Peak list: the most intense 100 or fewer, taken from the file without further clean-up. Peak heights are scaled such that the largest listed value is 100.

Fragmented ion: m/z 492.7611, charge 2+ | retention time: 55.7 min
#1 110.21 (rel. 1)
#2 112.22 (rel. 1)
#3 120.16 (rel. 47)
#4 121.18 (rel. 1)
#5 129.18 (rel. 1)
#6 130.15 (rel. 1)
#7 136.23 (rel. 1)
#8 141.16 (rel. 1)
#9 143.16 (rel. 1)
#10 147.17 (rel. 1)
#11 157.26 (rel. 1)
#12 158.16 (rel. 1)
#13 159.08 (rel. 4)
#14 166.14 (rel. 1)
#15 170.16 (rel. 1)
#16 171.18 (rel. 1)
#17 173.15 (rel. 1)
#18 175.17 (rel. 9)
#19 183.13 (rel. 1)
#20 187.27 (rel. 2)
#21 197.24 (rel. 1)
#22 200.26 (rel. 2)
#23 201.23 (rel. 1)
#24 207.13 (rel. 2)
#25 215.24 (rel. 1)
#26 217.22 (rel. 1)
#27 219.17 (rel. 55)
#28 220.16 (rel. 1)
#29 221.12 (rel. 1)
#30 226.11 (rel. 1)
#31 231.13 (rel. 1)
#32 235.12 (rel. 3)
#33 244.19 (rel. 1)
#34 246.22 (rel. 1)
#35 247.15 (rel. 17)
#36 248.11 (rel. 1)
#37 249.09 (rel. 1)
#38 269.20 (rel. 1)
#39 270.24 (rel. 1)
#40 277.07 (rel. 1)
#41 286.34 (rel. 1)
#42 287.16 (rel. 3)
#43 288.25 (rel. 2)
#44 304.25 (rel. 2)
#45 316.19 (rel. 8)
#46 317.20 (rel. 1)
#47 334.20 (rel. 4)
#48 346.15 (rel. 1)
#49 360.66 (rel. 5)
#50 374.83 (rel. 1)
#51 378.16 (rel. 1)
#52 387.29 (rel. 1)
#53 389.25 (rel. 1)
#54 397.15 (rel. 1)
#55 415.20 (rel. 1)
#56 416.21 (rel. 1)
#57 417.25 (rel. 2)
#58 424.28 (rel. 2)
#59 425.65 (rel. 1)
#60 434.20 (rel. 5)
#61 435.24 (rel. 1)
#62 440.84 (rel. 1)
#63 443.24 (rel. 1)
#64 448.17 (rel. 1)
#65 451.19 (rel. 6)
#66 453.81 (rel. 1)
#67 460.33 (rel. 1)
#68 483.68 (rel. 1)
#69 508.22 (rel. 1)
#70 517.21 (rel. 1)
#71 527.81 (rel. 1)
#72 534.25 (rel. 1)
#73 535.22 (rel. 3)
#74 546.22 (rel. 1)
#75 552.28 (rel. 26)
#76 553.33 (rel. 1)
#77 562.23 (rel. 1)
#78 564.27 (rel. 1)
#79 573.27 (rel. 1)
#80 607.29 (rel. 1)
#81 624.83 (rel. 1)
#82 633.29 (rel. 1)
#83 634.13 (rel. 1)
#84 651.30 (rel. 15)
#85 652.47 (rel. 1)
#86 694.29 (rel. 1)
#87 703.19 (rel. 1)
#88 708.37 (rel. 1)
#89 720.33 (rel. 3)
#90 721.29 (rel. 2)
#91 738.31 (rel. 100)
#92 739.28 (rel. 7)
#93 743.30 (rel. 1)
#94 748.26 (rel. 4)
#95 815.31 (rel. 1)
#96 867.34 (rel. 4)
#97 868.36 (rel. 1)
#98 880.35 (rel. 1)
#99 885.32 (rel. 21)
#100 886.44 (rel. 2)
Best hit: VFSVTFER
ID confidence: 99%
PTMs: none
Precursor error: +0.0 ppm
Cleavages seen: 6 of 7
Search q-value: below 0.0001
Residues the ladder does not order: F6-E7
Assignments: 120.16 -> immonium F | 175.17 -> y1 | 219.17 -> a2 | 247.15 -> b2 | 287.16 -> y2-NH3 | 316.19 -> b3-H2O | 334.20 -> b3 | 360.66 -> y6-H2O++ | 451.19 -> y3 | 535.22 -> y4-NH3 | 552.28 -> y4 | 553.33 -> y4 M+1 | 651.30 -> y5 | 652.47 -> y5 M+1 | 720.33 -> y6-H2O | 721.29 -> y6-H2O M+1 | 738.31 -> y6 | 739.28 -> y6 M+1 | 867.34 -> y7-H2O | 868.36 -> y7-H2O M+1 | 885.32 -> y7 | 886.44 -> y7 M+1

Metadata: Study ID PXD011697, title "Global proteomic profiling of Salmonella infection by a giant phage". Source organism: Salmonella phage SPN3US. Recorded for this sample: material: cells; medium: M9CA medium with glucose. Enzymatic digestion was performed using trypsin. Acquisition was done on Orbitrap Fusion Lumos. Low-resolution MS/MS; allow 0.5 m/z on fragment masses.